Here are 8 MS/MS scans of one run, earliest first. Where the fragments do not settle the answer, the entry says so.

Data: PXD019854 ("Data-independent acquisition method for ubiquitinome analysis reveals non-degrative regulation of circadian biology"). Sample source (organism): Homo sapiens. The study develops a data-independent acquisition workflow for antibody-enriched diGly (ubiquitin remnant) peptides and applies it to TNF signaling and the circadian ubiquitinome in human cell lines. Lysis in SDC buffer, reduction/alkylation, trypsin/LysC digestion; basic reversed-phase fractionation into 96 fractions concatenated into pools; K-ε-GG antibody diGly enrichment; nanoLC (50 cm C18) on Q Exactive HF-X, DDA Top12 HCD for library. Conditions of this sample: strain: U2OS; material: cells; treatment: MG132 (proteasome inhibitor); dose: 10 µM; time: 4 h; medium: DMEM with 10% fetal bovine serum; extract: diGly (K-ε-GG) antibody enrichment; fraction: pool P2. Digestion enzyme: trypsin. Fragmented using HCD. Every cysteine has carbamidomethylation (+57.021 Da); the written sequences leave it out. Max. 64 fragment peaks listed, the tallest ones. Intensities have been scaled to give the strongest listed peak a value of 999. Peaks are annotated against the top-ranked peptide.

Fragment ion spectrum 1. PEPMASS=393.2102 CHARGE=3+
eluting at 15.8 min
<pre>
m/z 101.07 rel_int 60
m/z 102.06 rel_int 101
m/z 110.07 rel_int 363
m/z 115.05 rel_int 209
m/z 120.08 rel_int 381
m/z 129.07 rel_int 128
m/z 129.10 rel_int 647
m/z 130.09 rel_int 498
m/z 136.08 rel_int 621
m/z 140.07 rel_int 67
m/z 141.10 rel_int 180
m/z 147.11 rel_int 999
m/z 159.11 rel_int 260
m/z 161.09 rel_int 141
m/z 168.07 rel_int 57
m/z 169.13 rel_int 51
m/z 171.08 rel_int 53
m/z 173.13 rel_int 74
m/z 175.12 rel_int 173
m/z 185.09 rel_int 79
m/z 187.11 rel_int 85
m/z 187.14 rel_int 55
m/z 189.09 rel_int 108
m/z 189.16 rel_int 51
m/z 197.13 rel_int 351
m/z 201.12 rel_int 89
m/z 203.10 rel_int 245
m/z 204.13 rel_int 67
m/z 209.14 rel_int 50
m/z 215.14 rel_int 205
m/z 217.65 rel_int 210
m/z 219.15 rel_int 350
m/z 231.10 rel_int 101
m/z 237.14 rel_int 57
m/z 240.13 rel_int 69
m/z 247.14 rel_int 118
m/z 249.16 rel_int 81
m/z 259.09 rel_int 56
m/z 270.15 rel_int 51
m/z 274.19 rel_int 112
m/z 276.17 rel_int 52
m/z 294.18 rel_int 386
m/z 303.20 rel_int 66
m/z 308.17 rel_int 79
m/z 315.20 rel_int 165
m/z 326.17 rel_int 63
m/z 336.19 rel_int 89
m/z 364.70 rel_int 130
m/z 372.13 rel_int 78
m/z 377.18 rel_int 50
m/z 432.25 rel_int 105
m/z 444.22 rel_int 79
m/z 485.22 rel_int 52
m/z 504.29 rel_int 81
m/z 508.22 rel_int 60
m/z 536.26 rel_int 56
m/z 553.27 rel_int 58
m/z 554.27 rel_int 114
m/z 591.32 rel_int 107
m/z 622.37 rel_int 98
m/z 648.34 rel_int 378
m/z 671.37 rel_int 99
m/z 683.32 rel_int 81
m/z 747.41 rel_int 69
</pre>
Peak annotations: 102.06 a1; 175.12 y1; 215.14 a2; 326.17 b3-H2O; 504.29 y3; 591.32 y4; 648.34 y5; 747.41 y6
Peptide candidates:
1) EITSVGSSK(gg)R (medium)
Neutral mass: 1176.609 Da

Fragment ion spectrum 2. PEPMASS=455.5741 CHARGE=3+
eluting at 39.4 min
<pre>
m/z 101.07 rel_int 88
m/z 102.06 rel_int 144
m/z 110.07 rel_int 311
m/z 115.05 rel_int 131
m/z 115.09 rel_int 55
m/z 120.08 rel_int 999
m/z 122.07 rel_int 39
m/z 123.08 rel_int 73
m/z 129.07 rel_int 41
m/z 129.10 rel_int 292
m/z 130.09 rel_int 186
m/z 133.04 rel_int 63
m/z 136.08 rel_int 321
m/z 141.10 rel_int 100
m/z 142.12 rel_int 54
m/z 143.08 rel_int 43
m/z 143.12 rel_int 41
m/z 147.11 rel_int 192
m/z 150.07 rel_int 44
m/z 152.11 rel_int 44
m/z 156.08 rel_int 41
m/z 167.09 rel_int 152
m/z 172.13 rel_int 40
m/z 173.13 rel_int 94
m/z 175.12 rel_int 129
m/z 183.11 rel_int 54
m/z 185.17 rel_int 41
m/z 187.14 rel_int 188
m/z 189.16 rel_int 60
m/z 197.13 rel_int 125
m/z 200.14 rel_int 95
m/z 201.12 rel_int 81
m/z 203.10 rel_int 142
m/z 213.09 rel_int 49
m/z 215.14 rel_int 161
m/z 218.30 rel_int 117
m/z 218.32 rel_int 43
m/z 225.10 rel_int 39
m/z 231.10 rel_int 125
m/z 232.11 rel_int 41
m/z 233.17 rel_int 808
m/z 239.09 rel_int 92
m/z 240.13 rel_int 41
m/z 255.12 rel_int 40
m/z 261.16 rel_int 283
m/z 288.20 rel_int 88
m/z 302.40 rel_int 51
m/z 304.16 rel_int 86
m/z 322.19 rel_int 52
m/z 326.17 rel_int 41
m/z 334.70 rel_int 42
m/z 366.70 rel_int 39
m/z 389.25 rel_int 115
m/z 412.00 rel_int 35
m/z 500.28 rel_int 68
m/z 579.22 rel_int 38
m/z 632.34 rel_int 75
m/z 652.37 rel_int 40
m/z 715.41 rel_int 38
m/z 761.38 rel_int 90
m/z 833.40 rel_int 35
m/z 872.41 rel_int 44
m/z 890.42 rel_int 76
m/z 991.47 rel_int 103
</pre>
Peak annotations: 101.07 imm Q; 102.06 imm E; 120.08 imm F; 129.10 y1-H2O; 130.09 y1-NH3; 147.11 y1; 187.14 internal LT-CO; 197.13 internal LT-H2O; 203.10 internal TE-CO; 213.09 internal TE-H2O; 215.14 internal LT; 231.10 internal TE; 233.17 a2; 261.16 b2; 389.25 y2; 500.28 y3-NH3; 632.34 y4; 761.38 y5; 872.41 y6-H2O; 890.42 y6; 991.47 y7
Peptide candidates:
1) LFLTEEDQK(gg)K (high)
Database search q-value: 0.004
From protein: Transient receptor potential cation channel subfamily M member 7 (TRPM7, Q96QT4)
Neutral mass: 1363.700 Da

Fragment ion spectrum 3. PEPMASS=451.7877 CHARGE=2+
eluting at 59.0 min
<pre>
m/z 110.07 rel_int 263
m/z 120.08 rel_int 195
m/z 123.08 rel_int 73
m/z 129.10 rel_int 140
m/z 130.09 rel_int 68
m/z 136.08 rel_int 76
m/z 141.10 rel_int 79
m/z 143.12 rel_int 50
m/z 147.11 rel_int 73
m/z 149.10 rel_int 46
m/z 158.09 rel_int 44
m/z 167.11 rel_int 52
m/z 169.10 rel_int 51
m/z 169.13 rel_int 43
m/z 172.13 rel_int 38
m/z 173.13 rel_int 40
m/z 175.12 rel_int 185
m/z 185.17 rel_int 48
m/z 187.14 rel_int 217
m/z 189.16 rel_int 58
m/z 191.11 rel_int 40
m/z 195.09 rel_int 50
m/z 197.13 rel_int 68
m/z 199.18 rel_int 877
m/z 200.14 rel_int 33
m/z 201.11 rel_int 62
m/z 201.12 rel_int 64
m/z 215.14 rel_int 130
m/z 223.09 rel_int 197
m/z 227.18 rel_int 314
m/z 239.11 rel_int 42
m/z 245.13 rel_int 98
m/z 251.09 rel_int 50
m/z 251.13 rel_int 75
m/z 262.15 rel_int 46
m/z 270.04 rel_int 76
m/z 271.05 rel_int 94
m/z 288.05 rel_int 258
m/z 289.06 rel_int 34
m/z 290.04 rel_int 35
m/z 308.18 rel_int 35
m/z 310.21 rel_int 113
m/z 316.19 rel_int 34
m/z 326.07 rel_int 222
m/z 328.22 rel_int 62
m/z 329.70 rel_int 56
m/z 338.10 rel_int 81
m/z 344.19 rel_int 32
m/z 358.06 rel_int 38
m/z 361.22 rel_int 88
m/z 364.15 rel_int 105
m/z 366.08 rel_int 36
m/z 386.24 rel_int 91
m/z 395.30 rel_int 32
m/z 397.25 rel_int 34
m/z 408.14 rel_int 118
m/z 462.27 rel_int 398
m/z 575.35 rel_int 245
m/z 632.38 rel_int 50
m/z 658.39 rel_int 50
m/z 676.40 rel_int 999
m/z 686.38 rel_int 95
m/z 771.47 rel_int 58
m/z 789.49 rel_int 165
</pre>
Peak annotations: 158.09 y1-NH3; 173.13 internal TV-CO; 175.12 y1; 187.14 internal LT-CO; 197.13 internal LT-H2O; 199.18 a2; 201.12 internal TV; 215.14 internal LT; 227.18 b2; 245.13 y2-NH3; 262.15 y2; 310.21 b3-H2O; 316.19 internal TIT; 328.22 b3; 329.70 y6-H2O++; 344.19 y3-NH3; 361.22 y3; 386.24 y7-H2O++; 462.27 y4; 575.35 y5; 658.39 y6-H2O; 676.40 y6; 771.47 y7-H2O; 789.49 y7
Peptide candidates:
1) ILTITVSR (high)
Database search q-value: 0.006
From protein: PWWP domain-containing protein 2A (PWWP2A, Q96N64)
Neutral mass: 901.561 Da

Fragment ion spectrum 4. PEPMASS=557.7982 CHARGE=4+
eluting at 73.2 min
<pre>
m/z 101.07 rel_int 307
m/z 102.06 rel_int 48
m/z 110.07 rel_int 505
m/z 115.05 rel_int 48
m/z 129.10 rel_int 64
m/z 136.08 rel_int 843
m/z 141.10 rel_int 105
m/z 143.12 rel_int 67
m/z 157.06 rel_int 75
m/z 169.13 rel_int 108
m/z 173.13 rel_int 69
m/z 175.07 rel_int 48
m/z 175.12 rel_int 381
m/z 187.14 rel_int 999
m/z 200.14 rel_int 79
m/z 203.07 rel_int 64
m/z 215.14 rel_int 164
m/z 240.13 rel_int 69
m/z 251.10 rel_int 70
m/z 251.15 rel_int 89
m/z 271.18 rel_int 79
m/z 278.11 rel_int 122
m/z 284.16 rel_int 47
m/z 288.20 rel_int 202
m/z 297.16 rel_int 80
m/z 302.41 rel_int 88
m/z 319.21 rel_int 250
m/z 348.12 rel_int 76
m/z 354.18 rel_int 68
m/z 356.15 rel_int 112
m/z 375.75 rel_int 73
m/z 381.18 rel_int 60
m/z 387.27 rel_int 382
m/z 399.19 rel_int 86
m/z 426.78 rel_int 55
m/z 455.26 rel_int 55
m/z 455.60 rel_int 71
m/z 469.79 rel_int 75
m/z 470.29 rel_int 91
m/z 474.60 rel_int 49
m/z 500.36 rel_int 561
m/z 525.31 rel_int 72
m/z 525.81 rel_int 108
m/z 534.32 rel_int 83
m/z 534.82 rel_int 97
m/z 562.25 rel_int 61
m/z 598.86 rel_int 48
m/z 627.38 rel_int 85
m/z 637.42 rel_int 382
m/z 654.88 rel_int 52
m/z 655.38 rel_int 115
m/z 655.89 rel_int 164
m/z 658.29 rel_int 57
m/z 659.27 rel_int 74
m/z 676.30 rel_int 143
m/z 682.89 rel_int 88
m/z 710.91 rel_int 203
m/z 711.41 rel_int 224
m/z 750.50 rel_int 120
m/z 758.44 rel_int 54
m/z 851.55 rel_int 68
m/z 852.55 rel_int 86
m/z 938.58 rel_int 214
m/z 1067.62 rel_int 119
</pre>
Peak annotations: -
Peptide candidates: none found
Neutral mass: 2227.164 Da

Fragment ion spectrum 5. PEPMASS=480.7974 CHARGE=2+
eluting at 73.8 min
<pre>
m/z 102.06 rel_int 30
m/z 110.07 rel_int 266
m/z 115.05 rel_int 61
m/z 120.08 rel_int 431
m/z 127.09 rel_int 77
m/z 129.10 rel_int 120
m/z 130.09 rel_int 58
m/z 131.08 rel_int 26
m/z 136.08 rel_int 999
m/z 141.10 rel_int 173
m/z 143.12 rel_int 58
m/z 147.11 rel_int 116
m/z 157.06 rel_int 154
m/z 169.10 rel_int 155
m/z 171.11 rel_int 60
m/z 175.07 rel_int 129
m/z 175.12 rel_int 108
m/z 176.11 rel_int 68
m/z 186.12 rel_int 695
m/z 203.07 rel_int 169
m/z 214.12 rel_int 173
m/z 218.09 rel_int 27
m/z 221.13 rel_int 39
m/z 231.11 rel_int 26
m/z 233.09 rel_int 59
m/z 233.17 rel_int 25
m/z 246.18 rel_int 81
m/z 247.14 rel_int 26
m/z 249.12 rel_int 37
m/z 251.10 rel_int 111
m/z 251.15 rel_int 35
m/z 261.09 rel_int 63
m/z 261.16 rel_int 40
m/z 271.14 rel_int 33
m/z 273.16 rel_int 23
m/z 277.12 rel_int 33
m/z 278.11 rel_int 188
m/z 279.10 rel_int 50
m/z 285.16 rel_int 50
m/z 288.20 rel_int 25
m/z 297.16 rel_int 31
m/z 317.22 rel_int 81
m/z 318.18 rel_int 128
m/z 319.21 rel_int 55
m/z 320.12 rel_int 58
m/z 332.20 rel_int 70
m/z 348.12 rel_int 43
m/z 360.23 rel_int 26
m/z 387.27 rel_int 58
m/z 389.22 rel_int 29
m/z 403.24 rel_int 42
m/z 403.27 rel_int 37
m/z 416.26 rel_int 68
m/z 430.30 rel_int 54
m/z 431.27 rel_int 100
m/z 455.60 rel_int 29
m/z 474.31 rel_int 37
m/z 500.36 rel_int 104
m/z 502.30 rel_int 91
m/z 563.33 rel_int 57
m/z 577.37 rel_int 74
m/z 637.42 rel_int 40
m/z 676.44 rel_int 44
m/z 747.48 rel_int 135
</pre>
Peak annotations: 120.08 imm F; 129.10 y1-H2O; 130.09 y1-NH3; 147.11 y1; 186.12 a2; 214.12 b2; 246.18 y2; 285.16 b3; 317.22 y3; 318.18 internal AVF; 332.20 internal FLA; 360.23 internal VFL; 430.30 y4; 431.27 internal AVFL; 577.37 y5; 676.44 y6; 747.48 y7
Peptide candidates:
1) NVAVFLAVK (high)
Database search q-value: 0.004
From protein: Unconventional myosin-XVIIIb (MYO18B, Q8IUG5)
Neutral mass: 959.580 Da

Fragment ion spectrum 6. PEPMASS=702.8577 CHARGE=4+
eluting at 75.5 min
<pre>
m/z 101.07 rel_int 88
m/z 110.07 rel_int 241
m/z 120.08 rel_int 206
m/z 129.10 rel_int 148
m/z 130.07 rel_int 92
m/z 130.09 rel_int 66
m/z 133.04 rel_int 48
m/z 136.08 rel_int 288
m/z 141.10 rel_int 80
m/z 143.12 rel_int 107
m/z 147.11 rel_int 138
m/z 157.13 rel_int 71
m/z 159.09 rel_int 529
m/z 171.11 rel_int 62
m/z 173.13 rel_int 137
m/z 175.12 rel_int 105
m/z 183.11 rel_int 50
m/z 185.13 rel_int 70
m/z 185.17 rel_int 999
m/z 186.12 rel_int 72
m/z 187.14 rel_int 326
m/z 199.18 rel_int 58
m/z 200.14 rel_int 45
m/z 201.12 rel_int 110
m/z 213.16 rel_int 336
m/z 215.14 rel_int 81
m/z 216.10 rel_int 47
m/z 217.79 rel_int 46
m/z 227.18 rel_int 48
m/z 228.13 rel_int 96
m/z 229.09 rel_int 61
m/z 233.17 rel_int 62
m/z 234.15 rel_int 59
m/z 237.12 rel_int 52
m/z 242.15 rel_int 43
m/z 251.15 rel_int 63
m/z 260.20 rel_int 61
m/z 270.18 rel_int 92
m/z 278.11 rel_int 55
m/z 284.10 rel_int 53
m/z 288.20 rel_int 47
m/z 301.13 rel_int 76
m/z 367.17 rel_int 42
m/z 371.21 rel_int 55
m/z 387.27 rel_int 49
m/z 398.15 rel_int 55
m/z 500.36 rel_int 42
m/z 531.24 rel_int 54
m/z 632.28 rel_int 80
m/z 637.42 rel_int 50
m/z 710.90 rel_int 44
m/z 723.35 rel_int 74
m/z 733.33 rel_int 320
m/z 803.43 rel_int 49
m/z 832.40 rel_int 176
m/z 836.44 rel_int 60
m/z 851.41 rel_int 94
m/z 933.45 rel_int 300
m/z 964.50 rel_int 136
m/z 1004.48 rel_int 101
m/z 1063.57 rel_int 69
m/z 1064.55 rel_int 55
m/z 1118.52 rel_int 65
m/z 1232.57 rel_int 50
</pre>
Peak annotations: -
Peptide candidates: not identified
Neutral mass: 2807.402 Da

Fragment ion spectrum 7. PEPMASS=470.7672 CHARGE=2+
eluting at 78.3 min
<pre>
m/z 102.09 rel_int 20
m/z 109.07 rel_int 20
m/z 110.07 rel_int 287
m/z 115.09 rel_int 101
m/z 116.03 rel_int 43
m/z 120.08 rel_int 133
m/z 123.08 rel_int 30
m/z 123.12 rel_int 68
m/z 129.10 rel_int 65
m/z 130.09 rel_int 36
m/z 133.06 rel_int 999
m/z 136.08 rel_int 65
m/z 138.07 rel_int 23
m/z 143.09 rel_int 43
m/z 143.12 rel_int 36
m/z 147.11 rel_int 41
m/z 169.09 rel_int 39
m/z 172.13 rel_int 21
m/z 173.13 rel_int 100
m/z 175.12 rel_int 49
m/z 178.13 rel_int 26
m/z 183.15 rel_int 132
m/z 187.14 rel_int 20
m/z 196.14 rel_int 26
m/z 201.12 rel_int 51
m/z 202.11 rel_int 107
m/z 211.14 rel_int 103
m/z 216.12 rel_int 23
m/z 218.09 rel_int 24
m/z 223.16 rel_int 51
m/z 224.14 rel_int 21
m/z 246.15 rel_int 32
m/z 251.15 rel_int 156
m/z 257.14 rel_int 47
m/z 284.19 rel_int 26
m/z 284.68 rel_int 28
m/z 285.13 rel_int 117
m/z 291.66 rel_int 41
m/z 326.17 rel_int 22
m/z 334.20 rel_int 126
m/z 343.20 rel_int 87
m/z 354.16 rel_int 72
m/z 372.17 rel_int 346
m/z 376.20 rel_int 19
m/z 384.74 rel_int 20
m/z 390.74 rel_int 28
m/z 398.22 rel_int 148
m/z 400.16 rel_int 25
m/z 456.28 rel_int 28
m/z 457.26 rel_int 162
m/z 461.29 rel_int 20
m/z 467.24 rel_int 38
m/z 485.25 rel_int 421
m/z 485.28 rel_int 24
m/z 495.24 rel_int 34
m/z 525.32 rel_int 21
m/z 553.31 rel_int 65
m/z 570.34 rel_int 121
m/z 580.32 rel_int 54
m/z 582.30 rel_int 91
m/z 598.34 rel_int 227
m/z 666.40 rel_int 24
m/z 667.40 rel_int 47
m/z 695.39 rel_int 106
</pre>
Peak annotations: -
Peptide candidates: no reliable match
Neutral mass: 939.520 Da

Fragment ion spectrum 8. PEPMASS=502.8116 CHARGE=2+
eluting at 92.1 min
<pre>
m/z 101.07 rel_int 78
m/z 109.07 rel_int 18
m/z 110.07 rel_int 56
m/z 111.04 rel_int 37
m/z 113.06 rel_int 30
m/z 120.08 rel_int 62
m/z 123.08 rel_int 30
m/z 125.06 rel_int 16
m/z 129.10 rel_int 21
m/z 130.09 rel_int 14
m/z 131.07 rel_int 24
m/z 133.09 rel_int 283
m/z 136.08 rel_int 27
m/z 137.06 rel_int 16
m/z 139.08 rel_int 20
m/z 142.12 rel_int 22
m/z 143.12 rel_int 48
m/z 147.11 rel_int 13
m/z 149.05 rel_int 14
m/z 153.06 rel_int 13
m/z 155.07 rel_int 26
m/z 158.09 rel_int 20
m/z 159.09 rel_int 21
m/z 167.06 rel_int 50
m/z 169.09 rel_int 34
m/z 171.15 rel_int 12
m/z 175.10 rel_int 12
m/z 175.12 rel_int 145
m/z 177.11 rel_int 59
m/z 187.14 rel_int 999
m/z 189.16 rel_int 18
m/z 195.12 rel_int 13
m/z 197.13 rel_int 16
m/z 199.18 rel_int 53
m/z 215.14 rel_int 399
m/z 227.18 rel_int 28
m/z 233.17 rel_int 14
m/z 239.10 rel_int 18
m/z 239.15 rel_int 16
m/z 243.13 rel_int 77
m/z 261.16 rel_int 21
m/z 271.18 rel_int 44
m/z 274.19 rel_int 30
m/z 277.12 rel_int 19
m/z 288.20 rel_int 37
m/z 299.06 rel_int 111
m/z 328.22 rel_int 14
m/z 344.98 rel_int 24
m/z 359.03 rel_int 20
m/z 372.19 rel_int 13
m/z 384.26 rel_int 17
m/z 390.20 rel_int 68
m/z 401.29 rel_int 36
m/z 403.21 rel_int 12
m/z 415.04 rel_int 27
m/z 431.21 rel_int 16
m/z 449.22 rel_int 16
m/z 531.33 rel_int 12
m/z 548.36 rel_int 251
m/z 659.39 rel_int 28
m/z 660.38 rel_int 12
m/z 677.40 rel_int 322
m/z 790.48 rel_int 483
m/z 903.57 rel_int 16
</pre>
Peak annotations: 120.08 imm F; 158.09 y1-NH3; 175.12 y1; 187.14 a2; 197.13 b2-H2O; 199.18 internal LI-CO; 215.14 b2; 227.18 internal LI; 233.17 internal FL-CO; 243.13 internal IE; 261.16 internal FL; 271.18 y2-NH3; 277.12 internal EF; 288.20 y2; 328.22 b3; 372.19 internal IEF-H2O; 384.26 y3-NH3; 390.20 internal IEF; 401.29 y3; 531.33 y4-NH3; 548.36 y4; 659.39 y5-H2O; 677.40 y5; 790.48 y6; 903.57 y7
Peptide candidates:
1) TLIEFLLR (high)
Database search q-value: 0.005
From protein: Cytosol aminopeptidase (LAP3, P28838)
Neutral mass: 1003.609 Da